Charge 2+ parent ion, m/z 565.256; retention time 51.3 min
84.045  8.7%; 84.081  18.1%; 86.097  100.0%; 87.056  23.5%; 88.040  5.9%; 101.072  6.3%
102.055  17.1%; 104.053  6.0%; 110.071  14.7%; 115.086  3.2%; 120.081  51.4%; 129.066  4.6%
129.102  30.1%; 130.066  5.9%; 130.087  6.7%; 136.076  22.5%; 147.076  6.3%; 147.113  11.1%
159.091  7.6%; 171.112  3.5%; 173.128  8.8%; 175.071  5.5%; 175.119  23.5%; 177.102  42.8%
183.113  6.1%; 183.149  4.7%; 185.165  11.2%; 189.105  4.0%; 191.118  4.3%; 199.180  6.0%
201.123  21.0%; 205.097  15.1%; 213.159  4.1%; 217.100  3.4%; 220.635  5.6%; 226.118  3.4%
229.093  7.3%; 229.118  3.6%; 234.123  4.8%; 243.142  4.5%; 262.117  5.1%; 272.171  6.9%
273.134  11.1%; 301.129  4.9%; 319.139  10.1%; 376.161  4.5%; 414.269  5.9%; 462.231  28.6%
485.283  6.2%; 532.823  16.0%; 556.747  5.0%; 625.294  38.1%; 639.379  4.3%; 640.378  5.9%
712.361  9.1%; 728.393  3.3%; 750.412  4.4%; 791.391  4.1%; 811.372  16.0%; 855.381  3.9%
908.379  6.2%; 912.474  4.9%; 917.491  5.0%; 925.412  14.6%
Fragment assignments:
E-18 immonium	84.045
N immonium	87.056
E immonium	102.055
F immonium	120.081
Y immonium	136.076
W immonium	159.091
y1	175.119
a2	177.102
b2	205.097
b3-18	301.129
b3	319.139
y4	462.231
precursor-17^2	556.747
y5	625.294
y6	811.372
y7	925.412
Possible peptides:
1) GFNWYGTER - 99%
PTMs: none
Formula: C52H68N14O15
Theoretical neutral mass: 1128.4989 Da
Intensity explained: 43%
Bond coverage: 5 of 8
Protein match: Chromodomain-helicase-DNA-binding protein 1-like (CHD1L, Q86WJ1)
Residues: 849-857
Organism: Homo sapiens
Observed mass: 1128.497 Da
Residues the ladder does not order: G1-F2, G6-E8

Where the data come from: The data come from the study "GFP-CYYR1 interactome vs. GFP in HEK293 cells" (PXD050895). Derived from Homo sapiens. Conditions of this sample: strain: HEK293; material: cell lysate; extract: GFP-Trap affinity pull-down. Peptides were produced with trypsin as the protease. Spectra were recorded on Q Exactive HF-X using HCD fragmentation.